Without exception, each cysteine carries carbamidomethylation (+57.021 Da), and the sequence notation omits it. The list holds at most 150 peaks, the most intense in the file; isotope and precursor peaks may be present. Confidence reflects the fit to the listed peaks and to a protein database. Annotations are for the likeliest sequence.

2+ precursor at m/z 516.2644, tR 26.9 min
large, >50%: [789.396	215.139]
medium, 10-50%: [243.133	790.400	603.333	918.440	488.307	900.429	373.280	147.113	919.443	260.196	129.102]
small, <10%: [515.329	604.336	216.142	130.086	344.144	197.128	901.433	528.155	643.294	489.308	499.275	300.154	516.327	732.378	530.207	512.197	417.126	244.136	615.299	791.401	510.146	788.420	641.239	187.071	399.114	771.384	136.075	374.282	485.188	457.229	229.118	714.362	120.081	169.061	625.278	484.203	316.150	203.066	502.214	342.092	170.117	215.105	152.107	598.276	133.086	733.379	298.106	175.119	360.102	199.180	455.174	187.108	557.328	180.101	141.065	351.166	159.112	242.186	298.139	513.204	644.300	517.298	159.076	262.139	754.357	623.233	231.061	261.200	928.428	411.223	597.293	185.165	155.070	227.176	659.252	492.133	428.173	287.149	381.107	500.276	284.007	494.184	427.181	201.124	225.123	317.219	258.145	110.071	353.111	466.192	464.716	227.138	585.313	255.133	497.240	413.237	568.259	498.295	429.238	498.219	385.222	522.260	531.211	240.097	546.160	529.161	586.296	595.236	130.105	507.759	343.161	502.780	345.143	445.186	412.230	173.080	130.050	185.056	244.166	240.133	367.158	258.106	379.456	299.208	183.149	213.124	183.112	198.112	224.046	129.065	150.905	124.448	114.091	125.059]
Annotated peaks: y1-H2O (129.102), y1-NH3 (130.086), y1-H2O+i (130.105), y1 (147.113), int(EG-CO) (159.076), int(EG-H2O) (169.061), int(EG) (187.071), int(LL-CO) (199.180), int(DL-CO) (201.124), int(N[Deamidated]D-CO) (203.066), a2 (215.139), a2+i (216.142), b2-H2O (225.123), int(LL) (227.176), int(DL) (229.118), int(N[Deamidated]D) (231.061), y2-H2O (242.186), b2 (243.133), b2+i (244.136), y2 (260.196), y2+i (261.200), b3 (300.154), int(EN[Deamidated]D-H2O) (342.092), int(N[Deamidated]DL) (344.144), int(EN[Deamidated]D) (360.102), y3 (373.280), y3+i (374.282), int(GEN[Deamidated]D) (417.126), int(N[Deamidated]DLL) (457.229), y4 (488.307), y4+i (489.308), y5 (603.333), y5+i (604.336), b6-H2O (641.239), b6 (659.252), y6-H2O (714.362), y6 (732.378), y6+i (733.379), y7-H2O (771.384), y7 (789.396), y7+i (790.400), y7+2i (791.401), y8-H2O (900.429), y8-H2O+i (901.433), y8 (918.440), y8+i (919.443)
Candidate: LEGEN[Deamidated]DLLK - very strong
PTMs: deamidation on N5
Precursor error: -3.9 ppm
Intensity explained: 79%
Species: Homo sapiens
Measured neutral mass: 1030.514 Da
Residues the ladder does not order: none

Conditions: The sample was taken from Homo sapiens. Proteins were digested with trypsin. Method used for fragmentation: HCD.